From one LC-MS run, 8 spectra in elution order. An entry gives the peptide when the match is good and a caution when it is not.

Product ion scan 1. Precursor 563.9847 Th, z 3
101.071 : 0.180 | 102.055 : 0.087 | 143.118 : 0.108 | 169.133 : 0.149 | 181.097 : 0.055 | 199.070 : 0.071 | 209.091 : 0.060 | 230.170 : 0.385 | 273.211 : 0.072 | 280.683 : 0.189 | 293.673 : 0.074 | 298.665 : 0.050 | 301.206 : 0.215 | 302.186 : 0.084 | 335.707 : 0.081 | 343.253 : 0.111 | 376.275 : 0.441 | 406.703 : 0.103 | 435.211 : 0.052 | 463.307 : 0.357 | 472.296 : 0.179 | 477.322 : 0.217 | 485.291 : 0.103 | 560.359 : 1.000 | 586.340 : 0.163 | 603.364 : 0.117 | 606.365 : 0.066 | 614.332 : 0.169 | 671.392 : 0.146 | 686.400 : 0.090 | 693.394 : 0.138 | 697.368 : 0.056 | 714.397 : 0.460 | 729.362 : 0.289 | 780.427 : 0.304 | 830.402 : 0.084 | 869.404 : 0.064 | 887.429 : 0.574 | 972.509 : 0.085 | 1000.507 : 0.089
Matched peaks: 376.275 [y(1) +K[+229.1629]], 463.307 [y(2) +S], 560.359 [y(3) +P], 280.683 [y(3)++], 301.206 [b(1) +[+229.1629]-A], 485.291 [b(3) +PS], 614.332 [b(4) +E], 729.362 [b(5) +D], 830.402 [b(6) +T], 887.429 [b(7) +G], 1000.507 [b(8) +L], 671.392 [y(4)-NH3], 335.707 [y(4)-H2O++], 273.211 [a(1)], 586.340 [a(4)], 101.071 [imm Q], 102.055 [imm E], 230.170 [intact tag]
Peptide: [+229.1629]-APSEDTGLQPSK[+229.1629] at M+2
Match probability: 99%
Calculated mass: 1686.9194 Da; Measured neutral mass: 1688.932 Da (M+2 peak); Order not fixed by the main ion series: P2-S3

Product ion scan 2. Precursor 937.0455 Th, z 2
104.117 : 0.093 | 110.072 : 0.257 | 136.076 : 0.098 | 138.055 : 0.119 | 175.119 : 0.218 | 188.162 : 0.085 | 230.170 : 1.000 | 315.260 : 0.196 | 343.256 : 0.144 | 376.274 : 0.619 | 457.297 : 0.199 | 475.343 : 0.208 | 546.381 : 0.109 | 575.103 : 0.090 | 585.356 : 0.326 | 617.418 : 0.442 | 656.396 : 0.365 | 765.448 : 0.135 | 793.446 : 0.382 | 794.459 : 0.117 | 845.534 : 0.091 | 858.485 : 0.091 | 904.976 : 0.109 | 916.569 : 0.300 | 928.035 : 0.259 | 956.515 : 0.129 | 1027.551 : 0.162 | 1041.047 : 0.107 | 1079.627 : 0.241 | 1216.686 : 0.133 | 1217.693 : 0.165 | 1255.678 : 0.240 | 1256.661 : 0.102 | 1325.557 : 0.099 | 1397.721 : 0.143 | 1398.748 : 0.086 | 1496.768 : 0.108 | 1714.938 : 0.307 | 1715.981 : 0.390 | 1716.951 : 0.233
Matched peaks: 376.274 [y(1) +K[+229.1629]], 475.343 [y(2) +V], 546.381 [y(3) +A], 617.418 [y(4) +A], 845.534 [y(6) +LD], 916.569 [y(7) +A], 1079.627 [y(8) +Y], 1216.686 [y(9) +H], 343.256 [b(1) +[+229.1629]-I], 457.297 [b(2) +N], 585.356 [b(3) +Q], 656.396 [b(4) +A], 793.446 [b(5) +H], 956.515 [b(6) +Y], 1027.551 [b(7) +A], 1255.678 [b(9) +LD], 1397.721 [b(11) +AA], 1398.748 [y(11)-NH3], 315.260 [a(1)], 928.035 [p-NH3++], 110.072 [imm H], 136.076 [imm Y], 230.170 [intact tag], 1217.693 [y(9) isotope]
Peptide: [+229.1629]-INQAHYALDAAVK[+229.1629] at M+1
Match probability: 99%
Calculated mass: 1871.0671 Da; Measured neutral mass: 1872.076 Da (M+1 peak); Order not fixed by the main ion series: L8-D9

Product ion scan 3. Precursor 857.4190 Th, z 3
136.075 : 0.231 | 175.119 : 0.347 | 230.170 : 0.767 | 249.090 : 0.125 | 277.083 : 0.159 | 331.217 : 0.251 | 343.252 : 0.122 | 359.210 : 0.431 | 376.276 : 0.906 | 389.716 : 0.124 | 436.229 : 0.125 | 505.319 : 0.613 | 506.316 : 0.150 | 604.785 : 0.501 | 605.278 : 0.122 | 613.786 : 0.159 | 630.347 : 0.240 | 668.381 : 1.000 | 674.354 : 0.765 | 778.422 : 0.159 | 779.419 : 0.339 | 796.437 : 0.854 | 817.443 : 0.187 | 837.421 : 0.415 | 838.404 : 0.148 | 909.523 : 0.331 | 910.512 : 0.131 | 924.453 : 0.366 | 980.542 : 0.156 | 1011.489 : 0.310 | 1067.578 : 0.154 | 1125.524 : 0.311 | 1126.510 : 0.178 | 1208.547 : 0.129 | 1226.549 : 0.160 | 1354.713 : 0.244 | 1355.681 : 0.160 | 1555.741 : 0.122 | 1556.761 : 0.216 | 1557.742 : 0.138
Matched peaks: 376.276 [y(1) +K[+229.1629]], 505.319 [y(2) +E], 668.381 [y(3) +Y], 796.437 [y(4) +Q], 909.523 [y(5) +I], 1067.578 [y(7) +SA], 674.354 [b(4)], 837.421 [b(5) +Y], 924.453 [b(6) +S], 1011.489 [b(7) +S], 1125.524 [b(8) +N], 778.422 [y(4)-H2O], 779.419 [y(4)-NH3], 389.716 [y(4)-H2O++], 1208.547 [b(9)-H2O], 249.090 [internal TM[+15.9949]], 277.083 [internal M[+15.9949]E], 136.075 [imm Y], 230.170 [intact tag]
Peptide: [+229.1629]-DTLDYSSNTM[+15.9949]ESAIQYEK[+229.1629] at M+1
Match probability: 99%
Calculated mass: 2568.2307 Da; Measured neutral mass: 2569.235 Da (M+1 peak); Order not fixed by the main ion series: D1-D4, T9-E11, S12-A13

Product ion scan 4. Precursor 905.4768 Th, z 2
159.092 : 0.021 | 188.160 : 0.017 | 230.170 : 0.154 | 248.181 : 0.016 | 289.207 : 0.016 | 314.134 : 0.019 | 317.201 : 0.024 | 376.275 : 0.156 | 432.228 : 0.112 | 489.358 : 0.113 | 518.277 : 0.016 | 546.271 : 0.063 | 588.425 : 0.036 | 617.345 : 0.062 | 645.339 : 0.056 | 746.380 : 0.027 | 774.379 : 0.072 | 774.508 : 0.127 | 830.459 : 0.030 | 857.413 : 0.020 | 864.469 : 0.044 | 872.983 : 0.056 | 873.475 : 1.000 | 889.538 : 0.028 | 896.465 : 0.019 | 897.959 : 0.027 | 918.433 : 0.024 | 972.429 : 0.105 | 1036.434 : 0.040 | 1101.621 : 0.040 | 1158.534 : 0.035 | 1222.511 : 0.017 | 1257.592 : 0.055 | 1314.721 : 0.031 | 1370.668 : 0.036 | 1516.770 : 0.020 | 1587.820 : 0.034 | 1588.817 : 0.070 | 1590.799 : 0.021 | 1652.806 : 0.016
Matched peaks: 376.275 [y(1) +K[+229.1629]], 489.358 [y(2) +L], 588.425 [y(3) +V], 774.508 [y(4) +W], 889.538 [y(5) +D], 317.201 [b(1) +[+229.1629]-S], 432.228 [b(2) +N[+0.9840]], 546.271 [b(3) +N], 645.339 [b(4) +V], 774.379 [b(5) +E], 1036.434 [b(7) +M[+15.9949]D], 1222.511 [b(8) +W], 1314.721 [y(9)-CH4SO], 857.413 [b(6)-CH4SO], 1257.592 [b(9)-CH4SO], 1370.668 [b(10)-CH4SO], 289.207 [a(1)], 518.277 [a(3)], 617.345 [a(4)], 873.475 [p-CH4SO++], 896.465 [p-H2O++], 159.092 [imm W], 230.170 [intact tag]
Peptide: [+229.1629]-SN[+0.9840]NVEM[+15.9949]DWVLK[+229.1629]
Match probability: 98%
Calculated mass: 1808.9384 Da; Measured neutral mass: 1808.939 Da; Order not fixed by the main ion series: none

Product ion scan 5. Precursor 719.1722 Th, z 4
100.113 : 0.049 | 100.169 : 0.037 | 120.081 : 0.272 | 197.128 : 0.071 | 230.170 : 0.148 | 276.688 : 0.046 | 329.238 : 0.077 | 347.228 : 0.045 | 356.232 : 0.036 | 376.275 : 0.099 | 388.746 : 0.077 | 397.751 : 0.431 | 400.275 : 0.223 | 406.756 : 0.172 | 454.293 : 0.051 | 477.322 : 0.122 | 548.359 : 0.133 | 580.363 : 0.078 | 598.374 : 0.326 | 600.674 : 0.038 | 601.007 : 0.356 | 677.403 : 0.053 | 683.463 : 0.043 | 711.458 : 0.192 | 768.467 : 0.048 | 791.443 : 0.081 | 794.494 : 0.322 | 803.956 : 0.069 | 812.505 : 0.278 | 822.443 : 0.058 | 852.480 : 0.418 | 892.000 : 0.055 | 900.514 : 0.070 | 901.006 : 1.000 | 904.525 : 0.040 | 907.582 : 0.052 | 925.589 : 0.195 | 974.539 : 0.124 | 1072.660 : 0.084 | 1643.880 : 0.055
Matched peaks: 376.275 [y(1) +K[+229.1629]], 477.322 [y(2) +T], 548.359 [y(3) +A], 677.403 [y(4) +E], 791.443 [y(5) +N], 904.525 [y(6) +L], 803.956 [y(10)++], 852.480 [y(11)++ +P], 901.006 [y(12)++ +P], 601.007 [y(12)+++], 974.539 [y(13)++ +F], 329.238 [b(1) +[+229.1629]-V], 400.275 [b(2) +A], 598.374 [b(4) +PT], 711.458 [b(5) +I], 812.505 [b(6) +T], 925.589 [b(7) +L], 1072.660 [b(8) +F], 892.000 [y(12)-H2O++], 580.363 [b(4)-H2O], 794.494 [b(6)-H2O], 907.582 [b(7)-H2O], 683.463 [a(5)], 120.081 [imm F], 230.170 [intact tag]
Peptide: [+229.1629]-VAPTITLFPPSK[+229.1629]EELNEATK[+229.1629] at M+1
Match probability: 99%
Calculated mass: 2871.6566 Da; Measured neutral mass: 2872.660 Da (M+1 peak); Order not fixed by the main ion series: P3-T4, S11-E14

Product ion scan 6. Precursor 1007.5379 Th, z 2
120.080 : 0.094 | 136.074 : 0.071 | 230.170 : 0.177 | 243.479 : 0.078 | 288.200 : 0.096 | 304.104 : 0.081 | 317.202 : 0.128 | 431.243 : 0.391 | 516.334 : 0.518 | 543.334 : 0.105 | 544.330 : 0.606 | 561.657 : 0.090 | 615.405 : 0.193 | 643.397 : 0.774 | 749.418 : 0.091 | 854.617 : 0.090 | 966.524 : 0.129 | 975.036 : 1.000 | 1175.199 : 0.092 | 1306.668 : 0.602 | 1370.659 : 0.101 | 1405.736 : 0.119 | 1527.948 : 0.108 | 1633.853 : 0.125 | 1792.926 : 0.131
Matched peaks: 288.200 [y(2) +LR], 1370.659 [y(11)], 317.202 [b(1) +[+229.1629]-S], 431.243 [b(2) +N], 544.330 [b(3) +I], 643.397 [b(4) +V], 1306.668 [y(11)-CH4SO], 1405.736 [y(12)-CH4SO], 516.334 [a(3)], 615.405 [a(4)], 975.036 [p-CH4SO++], 120.080 [imm F], 136.074 [imm Y], 230.170 [intact tag]
Peptide: [+229.1629]-SNIVPM[+15.9949]FEAYITNLR at M+1
Match probability: 70%
Close rivals: something else (confidence 30%)
Measured neutral mass: 2013.061 Da (M+1 peak)

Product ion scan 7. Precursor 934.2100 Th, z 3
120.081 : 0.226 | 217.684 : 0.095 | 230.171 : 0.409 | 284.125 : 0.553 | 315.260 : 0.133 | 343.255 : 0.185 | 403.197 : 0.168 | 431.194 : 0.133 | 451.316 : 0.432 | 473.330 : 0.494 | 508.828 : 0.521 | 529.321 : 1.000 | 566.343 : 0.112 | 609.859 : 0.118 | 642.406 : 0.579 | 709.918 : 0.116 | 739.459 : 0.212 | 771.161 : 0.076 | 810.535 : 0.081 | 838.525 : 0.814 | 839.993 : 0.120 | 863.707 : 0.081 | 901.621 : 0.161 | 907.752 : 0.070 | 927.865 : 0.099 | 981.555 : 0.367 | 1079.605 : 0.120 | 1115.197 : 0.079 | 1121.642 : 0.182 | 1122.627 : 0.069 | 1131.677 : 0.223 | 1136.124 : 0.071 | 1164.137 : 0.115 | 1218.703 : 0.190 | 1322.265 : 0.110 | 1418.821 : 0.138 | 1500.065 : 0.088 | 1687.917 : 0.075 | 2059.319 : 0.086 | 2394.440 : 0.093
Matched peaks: 473.330 [y(2) +PK[+229.1629]], 901.621 [y(4) +AK[+229.1629]], 451.316 [y(4)++], 508.828 [y(5)++ +D], 1131.677 [y(6) +N[+0.9840]], 566.343 [y(6)++], 1218.703 [y(7) +S], 609.859 [y(7)++], 1418.821 [y(9) +SL], 709.918 [y(9)++], 839.993 [y(11)++ +FL], 981.555 [y(14)++ +PAD], 1079.605 [y(16)++ +PV], 343.255 [b(1) +[+229.1629]-I], 529.321 [b(3) +AD], 642.406 [b(4) +L], 739.459 [b(5) +P], 838.525 [b(6) +V], 1121.642 [b(9) +PAD], 1164.137 [b(18)++], 315.260 [a(1)], 927.865 [p-H2O+++], 284.125 [internal PAD], 431.194 [internal PADF], 120.081 [imm F], 230.171 [intact tag]
Peptide: [+229.1629]-IADLPVPADFLSLSN[+0.9840]DAK[+229.1629]PK[+229.1629] at M+1
Match probability: 90%
Calculated mass: 2798.6038 Da; Measured neutral mass: 2799.608 Da (M+1 peak); Order not fixed by the main ion series: A2-D3, P7-D9, F10-L11, S12-L13, A17-K18, P19-K20

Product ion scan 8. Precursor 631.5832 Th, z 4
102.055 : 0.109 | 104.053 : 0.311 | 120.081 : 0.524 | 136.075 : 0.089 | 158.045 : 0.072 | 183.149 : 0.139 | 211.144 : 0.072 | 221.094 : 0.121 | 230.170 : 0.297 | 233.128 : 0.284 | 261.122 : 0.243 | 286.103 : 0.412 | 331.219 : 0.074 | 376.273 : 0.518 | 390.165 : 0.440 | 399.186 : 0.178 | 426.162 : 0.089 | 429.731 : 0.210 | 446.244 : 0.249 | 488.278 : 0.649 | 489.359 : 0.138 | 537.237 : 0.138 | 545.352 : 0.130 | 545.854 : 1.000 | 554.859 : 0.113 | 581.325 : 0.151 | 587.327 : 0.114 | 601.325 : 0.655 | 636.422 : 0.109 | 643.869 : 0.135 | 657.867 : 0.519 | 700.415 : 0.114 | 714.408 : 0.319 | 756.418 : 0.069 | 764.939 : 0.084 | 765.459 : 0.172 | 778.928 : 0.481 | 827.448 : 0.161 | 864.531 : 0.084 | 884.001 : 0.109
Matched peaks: 221.094 [y(2) +MA], 331.219 [b(1) +[+229.1629]-T], 446.244 [b(2) +N[+0.9840]], 488.278 [b(5)++ +GK[+229.1629]D], 601.325 [b(7)++ +PE], 657.867 [b(8)++ +L], 714.408 [b(9)++ +L], 778.928 [b(10)++ +E], 827.448 [b(11)++ +P], 884.001 [b(12)++ +I], 183.149 [internal PI-CO], 211.144 [internal PI], 233.128 [internal PY-CO], 261.122 [internal PY], 390.165 [internal PYE], 102.055 [imm E], 104.053 [imm M], 120.081 [imm F], 136.075 [imm Y], 230.170 [intact tag]
Peptide: [+229.1629]-TN[+0.9840]GK[+229.1629]DPELLEPIPYEFMA
Match probability: 98%
Calculated mass: 2522.3020 Da; Measured neutral mass: 2522.304 Da; Order not fixed by the main ion series: G3-D5, P6-E7, P13-F16, M17-A18

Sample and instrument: Species: Gallus gallus. The sample: strain: specific-pathogen-free chicken; material: bursa of Fabricius; fraction: 5. Peptides were generated by digestion with trypsin. The spectra come from Q Exactive Plus, and fragmentation was by HCD.